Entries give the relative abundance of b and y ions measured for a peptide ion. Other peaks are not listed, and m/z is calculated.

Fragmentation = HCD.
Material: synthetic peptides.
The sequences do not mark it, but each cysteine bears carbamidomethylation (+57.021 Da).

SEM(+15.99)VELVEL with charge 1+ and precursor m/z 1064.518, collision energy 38
217.082 [20] <b2> | 364.117 [100] <b3> | 463.186 [28] <b4> | 592.228 [16] <b5>

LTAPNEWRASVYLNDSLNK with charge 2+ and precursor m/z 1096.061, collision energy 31
147.113 [8] <y1> | 215.139 [7] <b2> | 261.156 [100] <y2> | 374.240 [31] <y3> |
461.272 [75] <y4> | 576.299 [29] <y5> | 626.314 [7] <b6> | 690.342 [23] <y6> |
783.407 [15] <y13++> | 803.426 [22] <y7> | 953.476 [41] <y16++> | 966.489 [20] <y8> |
968.495 [19] <b8> | 988.995 [14] <y17++> | 1023.008 [5] <b18++> | 1039.519 [7] <y18++> |
1039.532 [7] <b9> | 1126.564 [7] <b10> | 1223.627 [5] <y11> | 1225.632 [32] <b11> |
1388.696 [21] <b12> | 1501.780 [18] <b13> | 1730.850 [6] <b15>

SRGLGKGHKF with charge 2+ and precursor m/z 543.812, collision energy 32
244.140 [2] <b2> | 294.181 [16] <y2> | 397.225 [27] <b8++> | 414.246 [1] <b4> |
431.240 [3] <y3> | 461.272 [100] <b9++> | 488.262 [2] <y4> | 599.362 [8] <b6> |
656.384 [6] <b7> | 673.378 [1] <y6> | 793.443 [27] <b8> | 843.484 [3] <y8>

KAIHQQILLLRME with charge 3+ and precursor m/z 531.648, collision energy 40
148.060 [20] <y1> | 200.139 [2] <b2> | 225.645 [8] <b4++> | 279.101 [8] <y2> |
289.674 [28] <b5++> | 313.223 [5] <b3> | 331.189 [19] <y5++> | 353.703 [32] <b6++> |
387.731 [16] <y6++> | 410.245 [10] <b7++> | 435.202 [16] <y3> | 444.273 [1] <y7++> |
450.282 [22] <b4> | 548.286 [53] <y4> | 578.341 [16] <b5> | 640.861 [7] <y10++> |
661.370 [100] <y5> | 706.399 [19] <b6> | 732.921 [2] <y12++> | 774.454 [98] <y6> |
819.484 [8] <b7> | 887.538 [32] <y7> | 932.568 [2] <b8> | 1015.597 [16] <y8> |
1143.655 [7] <y9>

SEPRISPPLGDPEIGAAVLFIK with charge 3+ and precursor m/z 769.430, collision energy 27
147.113 [6] <y1> | 217.082 [9] <b2> | 260.197 [3] <y2> | 384.206 [14] <b7++> |
407.265 [10] <y3> | 432.732 [21] <b8++> | 466.302 [2] <y9++> | 470.236 [3] <b4> |
489.274 [5] <b9++> | 517.785 [4] <b10++> | 520.349 [10] <y4> | 575.299 [9] <b11++> |
579.350 [87] <y11++> | 583.320 [3] <b5> | 619.418 [8] <y5> | 623.825 [8] <b12++> |
636.864 [4] <y12++> | 670.352 [31] <b6> | 688.346 [21] <b13++> | 690.455 [13] <y6> |
744.888 [10] <b14++> | 761.492 [17] <y7> | 767.405 [1] <b7> | 773.399 [6] <b15++> |
808.918 [5] <b16++> | 818.513 [100] <y8> | 818.969 [13] <y16++> | 844.436 [5] <b17++> |
893.970 [1] <b18++> | 931.598 [38] <y9> | 950.512 [3] <b19++> | 977.541 [17] <b9> |
1024.047 [1] <b20++> | 1034.563 [14] <b10> | 1045.604 [6] <y20++> | 1060.640 [13] <y10> |
1149.590 [99] <b11> | 1157.693 [32] <y11> | 1272.720 [2] <y12> | 1329.741 [9] <y13> |
1375.685 [12] <b13> | 1442.825 [2] <y14>

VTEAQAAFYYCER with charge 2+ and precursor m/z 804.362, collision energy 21
175.119 [6] <y1> | 201.123 [19] <b2> | 304.162 [6] <y2> | 330.166 [15] <b3> |
401.203 [28] <b4> | 464.192 [27] <y3> | 529.262 [32] <b5> | 600.299 [40] <b6> |
604.264 [7] <y9++> | 627.255 [47] <y4> | 639.782 [5] <y10++> | 671.336 [29] <b7> |
704.304 [16] <y11++> | 754.827 [11] <y12++> | 790.319 [71] <y5> | 818.404 [19] <b8> |
937.387 [92] <y6> | 981.468 [12] <b9> | 1008.424 [100] <y7> | 1079.462 [85] <y8> |
1144.531 [5] <b10> | 1207.520 [42] <y9> | 1278.557 [23] <y10> | 1304.562 [1] <b11> |
1407.600 [11] <y11> | 1433.604 [1] <b12> | 1508.647 [1] <y12>

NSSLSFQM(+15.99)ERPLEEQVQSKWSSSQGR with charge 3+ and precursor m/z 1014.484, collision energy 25
202.082 [29] <b2> | 232.140 [12] <y2> | 289.114 [17] <b3> | 360.199 [7] <y3> |
402.198 [9] <b4> | 468.238 [15] <y8++> | 511.754 [12] <y9++> | 534.263 [13] <y5> |
575.784 [19] <y10++> | 621.295 [52] <y6> | 625.318 [20] <y11++> | 689.347 [33] <y12++> |
753.868 [20] <y13++> | 807.374 [100] <y7> | 818.390 [14] <y14++> | 896.912 [23] <b15++> |
923.458 [33] <y16++> | 935.469 [15] <y8> | 946.446 [27] <b16++> | 1001.509 [37] <y17++> |
1010.476 [39] <b17++> | 1022.501 [61] <y9> | 1053.992 [11] <b18++> | 1066.030 [13] <y18++> |
1118.039 [29] <b19++> | 1139.548 [35] <y19++> | 1150.560 [46] <y10> | 1196.536 [26] <b10> |
1203.577 [28] <y20++> | 1211.079 [27] <b20++> | 1249.628 [9] <y11> | 1254.595 [11] <b21++> |
1277.111 [27] <y21++> | 1320.627 [76] <y22++> | 1377.169 [20] <y23++> | 1377.687 [37] <y12> |
1406.673 [9] <b12> | 1420.685 [20] <y24++> | 1506.729 [6] <y13> | 1535.716 [18] <b13> |
1635.772 [7] <y14> | 1664.758 [7] <b14>